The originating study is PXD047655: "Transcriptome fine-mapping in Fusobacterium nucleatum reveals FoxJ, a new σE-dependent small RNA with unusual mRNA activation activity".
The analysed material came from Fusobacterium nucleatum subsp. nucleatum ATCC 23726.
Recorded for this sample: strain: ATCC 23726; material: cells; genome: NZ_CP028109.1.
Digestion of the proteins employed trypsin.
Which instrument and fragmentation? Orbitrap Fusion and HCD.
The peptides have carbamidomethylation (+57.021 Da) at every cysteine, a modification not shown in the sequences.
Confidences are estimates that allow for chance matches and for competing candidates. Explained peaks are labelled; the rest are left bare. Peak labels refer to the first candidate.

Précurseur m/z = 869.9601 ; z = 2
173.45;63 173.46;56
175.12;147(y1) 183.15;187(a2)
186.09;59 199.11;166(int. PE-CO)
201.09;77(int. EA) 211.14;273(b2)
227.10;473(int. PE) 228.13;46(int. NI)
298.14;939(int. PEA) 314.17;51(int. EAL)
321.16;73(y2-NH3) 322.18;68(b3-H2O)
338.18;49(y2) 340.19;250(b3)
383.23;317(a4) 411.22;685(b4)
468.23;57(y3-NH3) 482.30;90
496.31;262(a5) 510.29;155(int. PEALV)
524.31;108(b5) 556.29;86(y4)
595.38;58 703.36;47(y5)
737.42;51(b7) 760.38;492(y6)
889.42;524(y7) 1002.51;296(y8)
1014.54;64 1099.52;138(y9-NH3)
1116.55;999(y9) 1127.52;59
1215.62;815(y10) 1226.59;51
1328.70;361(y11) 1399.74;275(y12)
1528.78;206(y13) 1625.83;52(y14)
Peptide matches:
  LPEALVNIEGFAFYR (prob. 0.99)
Chemical formula: C83H123N19O22
Calculated mass: 1737.9090 Da
Precursor mass error: -1.9 ppm
Share of listed intensity explained: 95%
Protein match: Leucine-rich repeat domain-containing protein (HMPREF0397_0753, D5RC18)
Location: 89-103
Measured neutral mass: 1737.906 Da
Stretches of unproven order: A12-F13